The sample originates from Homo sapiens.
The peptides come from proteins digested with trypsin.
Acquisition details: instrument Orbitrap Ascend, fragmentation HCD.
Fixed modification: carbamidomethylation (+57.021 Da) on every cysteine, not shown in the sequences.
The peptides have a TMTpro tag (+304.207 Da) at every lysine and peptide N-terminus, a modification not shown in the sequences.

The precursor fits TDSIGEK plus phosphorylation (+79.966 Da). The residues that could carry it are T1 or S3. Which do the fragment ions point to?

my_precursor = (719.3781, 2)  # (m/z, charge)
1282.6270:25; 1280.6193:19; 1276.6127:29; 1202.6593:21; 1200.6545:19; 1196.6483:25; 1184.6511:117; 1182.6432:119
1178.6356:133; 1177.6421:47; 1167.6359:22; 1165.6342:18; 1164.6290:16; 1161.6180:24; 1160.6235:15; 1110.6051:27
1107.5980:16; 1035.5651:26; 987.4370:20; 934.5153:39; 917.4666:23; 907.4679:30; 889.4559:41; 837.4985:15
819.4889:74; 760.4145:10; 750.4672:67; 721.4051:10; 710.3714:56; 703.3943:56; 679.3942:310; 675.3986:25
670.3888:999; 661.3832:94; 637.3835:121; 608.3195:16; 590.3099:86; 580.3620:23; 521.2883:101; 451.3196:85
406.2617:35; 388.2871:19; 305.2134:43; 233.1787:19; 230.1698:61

Answer: S3 (TDS(ph)IGEK). Take b1 at 406.2617, b2 at 521.2883 and y5 at 917.4666: this evidence fits S3 and not T1.

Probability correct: 99%
Annotated peaks: whole tag 305.2134 | b1 406.2617 | y1 451.3196 | b2 521.2883 | y2 580.3620 | b3-98 590.3099 | y3 637.3835 | precursor-98^2 670.3888 | b4-98 703.3943 | precursor-18^2 710.3714 | y4 750.4672 | b5-98 760.4145 | y5-98 819.4889 | b6-98 889.4559 | y5 917.4666 | y6-98 934.5153 | b6 987.4370